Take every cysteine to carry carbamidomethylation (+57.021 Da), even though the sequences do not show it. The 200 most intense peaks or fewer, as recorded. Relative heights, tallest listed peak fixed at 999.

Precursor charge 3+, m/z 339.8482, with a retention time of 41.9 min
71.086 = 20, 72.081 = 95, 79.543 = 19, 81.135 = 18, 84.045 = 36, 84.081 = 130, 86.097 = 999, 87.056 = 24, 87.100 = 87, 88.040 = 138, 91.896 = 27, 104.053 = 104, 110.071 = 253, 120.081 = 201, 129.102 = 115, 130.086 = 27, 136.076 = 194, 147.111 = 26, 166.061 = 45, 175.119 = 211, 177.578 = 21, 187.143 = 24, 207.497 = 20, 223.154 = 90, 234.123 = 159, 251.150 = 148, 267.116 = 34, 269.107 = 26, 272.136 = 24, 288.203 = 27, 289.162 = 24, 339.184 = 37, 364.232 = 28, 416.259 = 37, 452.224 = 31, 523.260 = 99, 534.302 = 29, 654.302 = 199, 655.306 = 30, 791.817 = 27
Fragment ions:
- y(1)+, 175.119
- y(2)+, 289.162
- y(3)+, 452.224
- y(4)+, 523.260
- y(5)+, 654.302
- b(3)+, 364.232
- y(2)-NH3+, 272.136
- internal LH-CO, 223.154
- internal LH, 251.150
- internal HM, 269.107
- immonium L/I, 86.097
- immonium N, 87.056
- immonium M, 104.053
- immonium H, 110.071
- immonium Y, 136.076
- immonium L/I iso1, 87.100
- y(5)+ iso1, 655.306
Peptide matches:
#1 ILHMAYNR (fairly high, 95%)
PTMs: none | Chemical formula: C45H72N14O11S | Theoretical neutral mass: 1016.5226 Da | Intensity explained: 66% | Bonds covered: 5 of 7 | Source protein: PH domain leucine-rich repeat-containing protein phosphatase 1 (PHLPP1, O60346) | Neutral mass: 1016.523 Da

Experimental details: This one is from Homo sapiens. The digestion used trypsin. Fragmentation | HCD.